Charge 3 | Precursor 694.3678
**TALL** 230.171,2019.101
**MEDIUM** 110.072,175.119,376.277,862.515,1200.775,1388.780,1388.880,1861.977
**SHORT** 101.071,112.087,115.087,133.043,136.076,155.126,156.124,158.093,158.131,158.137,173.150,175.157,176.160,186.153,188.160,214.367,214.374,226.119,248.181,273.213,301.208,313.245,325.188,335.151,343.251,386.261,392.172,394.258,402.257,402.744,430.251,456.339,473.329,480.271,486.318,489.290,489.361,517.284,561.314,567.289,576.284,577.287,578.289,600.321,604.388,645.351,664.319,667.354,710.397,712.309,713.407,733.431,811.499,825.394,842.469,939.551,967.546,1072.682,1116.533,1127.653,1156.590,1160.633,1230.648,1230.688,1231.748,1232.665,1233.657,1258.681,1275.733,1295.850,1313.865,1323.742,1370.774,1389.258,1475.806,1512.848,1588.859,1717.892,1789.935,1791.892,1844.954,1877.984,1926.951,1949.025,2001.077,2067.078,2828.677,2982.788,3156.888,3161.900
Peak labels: 230.171 -> tag ion | 862.515 -> y5+ | 175.119 -> y1+ | 600.321 -> b4-CH4SO+ | 301.208 -> b1+ | 430.251 -> b2+ | 101.071 -> imm(Q) | 713.407 -> b5-CH4SO+ | 517.284 -> b3+ | 335.151 -> y2+ | 112.087 -> imm(R-NH3) | 273.213 -> a1+ | 158.093 -> y1-NH3+ | 489.290 -> a3+ | 1512.848 -> b10-CH4SO+ | 664.319 -> b4+ | 402.257 -> a2+ | 480.271 -> y6-H2O++ | 392.172 -> y3+ | 133.043 -> imm(C(cam))
Best hit: (tmt)-AESM(ox)LQQADK(tmt)LGC(cam)R
Certainty: 90%
Modified residues: a TMT 6/10/11-plex tag on the N-terminus, oxidation on M4, a TMT 6/10/11-plex tag on K10 and carbamidomethylation on C13 | Monoisotopic mass: 2080.0811 Da | Explained intensity: 25% | Neutral mass: 2080.082 Da | Order taken from the database: L5-D9, K10-L11

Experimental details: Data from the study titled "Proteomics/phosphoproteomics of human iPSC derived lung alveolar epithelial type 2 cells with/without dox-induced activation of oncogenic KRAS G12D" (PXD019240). The sample was obtained from Homo sapiens. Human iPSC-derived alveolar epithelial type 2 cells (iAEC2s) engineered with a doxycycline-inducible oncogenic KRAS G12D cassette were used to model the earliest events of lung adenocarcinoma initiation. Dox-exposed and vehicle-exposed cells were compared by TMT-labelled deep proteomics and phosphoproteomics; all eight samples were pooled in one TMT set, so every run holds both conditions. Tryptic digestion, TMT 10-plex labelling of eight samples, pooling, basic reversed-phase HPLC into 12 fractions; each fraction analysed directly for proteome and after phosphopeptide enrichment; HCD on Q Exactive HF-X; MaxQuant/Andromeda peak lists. Sample conditions: strain: iPSC line with NKX2-1 GFP and SFTPC tdTomato reporters; material: iPSC-derived alveolar epithelial type 2 cells; genotype: doxycycline-inducible KRAS G12D in AAVS1; extract: whole proteome; tmt mix: doxycycline vs vehicle. Digested with trypsin. The peptides were measured on Q Exactive HF-X. These are deconvoluted peaks, so an ion of higher charge, the precursor included, can appear at its 1+ m/z.